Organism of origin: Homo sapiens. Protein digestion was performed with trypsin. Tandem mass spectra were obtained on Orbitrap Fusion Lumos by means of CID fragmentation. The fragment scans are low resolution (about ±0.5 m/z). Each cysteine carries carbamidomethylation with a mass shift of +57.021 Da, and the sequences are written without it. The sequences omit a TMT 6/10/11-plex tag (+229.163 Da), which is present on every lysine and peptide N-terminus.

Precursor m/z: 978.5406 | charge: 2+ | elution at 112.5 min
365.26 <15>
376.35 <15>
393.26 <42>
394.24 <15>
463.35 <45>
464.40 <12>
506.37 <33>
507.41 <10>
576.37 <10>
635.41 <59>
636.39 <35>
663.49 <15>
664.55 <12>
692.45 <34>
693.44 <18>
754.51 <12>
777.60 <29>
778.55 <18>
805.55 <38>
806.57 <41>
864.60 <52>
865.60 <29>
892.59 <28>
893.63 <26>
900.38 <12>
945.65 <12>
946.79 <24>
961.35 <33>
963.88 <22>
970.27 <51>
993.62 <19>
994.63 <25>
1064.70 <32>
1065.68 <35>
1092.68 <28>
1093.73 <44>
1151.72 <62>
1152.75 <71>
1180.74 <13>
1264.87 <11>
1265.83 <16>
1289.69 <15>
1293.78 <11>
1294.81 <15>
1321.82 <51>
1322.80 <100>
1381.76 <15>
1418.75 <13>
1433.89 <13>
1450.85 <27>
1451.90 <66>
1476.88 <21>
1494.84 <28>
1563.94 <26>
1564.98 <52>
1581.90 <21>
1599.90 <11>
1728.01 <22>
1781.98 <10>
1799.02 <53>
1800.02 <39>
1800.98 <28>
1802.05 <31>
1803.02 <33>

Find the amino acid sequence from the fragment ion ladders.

The 2+ precursor ion, m/z 978.5406, has neutral mass 1955.067 Da.

y-ion series, C-terminus onward, starting at 19.018 (water plus a proton):
y1 376.35: +357.33 = K(+229.16)
y2 463.35: +87.00 = S
y4 663.49: +200.14 = a gap, perhaps A + E, or L/I + S, or T + V
y5 777.60: +114.11 = N
y6 864.60: +87.00 = S
y7 993.62: +129.02 = E
y8 1064.70: +71.08 = A
y9 1151.72: +87.02 = S
y10 1264.87: +113.15 = L/I
y11 1321.82: +56.95 = G
y12 1450.85: +129.03 = E
y13 1563.94: +113.09 = L/I
Whole peptide (MH+) minus the last y ion: 392.13 = Y with the terminal +229.16

The b-ion series, read from the N-terminus, with a start of 1.007 (one proton):
b1 393.26: +392.25 = Y with the terminal +229.16
b2 506.37: +113.11 = L/I
b3 635.41: +129.04 = E
b4 692.45: +57.04 = G
b5 805.55: +113.10 = L/I
b6 892.59: +87.04 = S
b8 1092.68: +200.09 = a gap, perhaps A + E, or L/I + S, or T + V
b10 1293.78: +201.10 = a gap, perhaps N + S

That gives YLEGLSAESN[gap 200.14]SK; these steps do not settle the rest. I and L are not distinguished.

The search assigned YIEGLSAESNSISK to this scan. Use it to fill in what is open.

The gap of 200.14 is SI, calculated 200.116.
The whole peptide comes to 1955.062 Da, against 1955.067 measured.

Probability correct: 99%
Fragment matches: y9 at 1151.72, b3 at 635.41, y6 at 864.60, y11 at 1321.82, y2 at 463.35, b1 at 393.26, b5 at 805.55, b4 at 692.45, b2 at 506.37, y8 at 1064.70, y6 M+1 at 865.60, y5 at 777.60, b6 at 892.59, b8 at 1092.68, y12 at 1450.85, y13 at 1563.94, b12-17 at 1476.88, y7 at 993.62, b4 M+1 at 693.44, y5 M+1 at 778.55, a1 at 365.26, b1 M+1 at 394.24, y4 at 663.49, y1 at 376.35, y12-17 at 1433.89, y2 M+1 at 464.40, b7-18 at 945.65, b10 at 1293.78, y10 at 1264.87, b2 M+1 at 507.41, y3 or y9(2+) at 576.37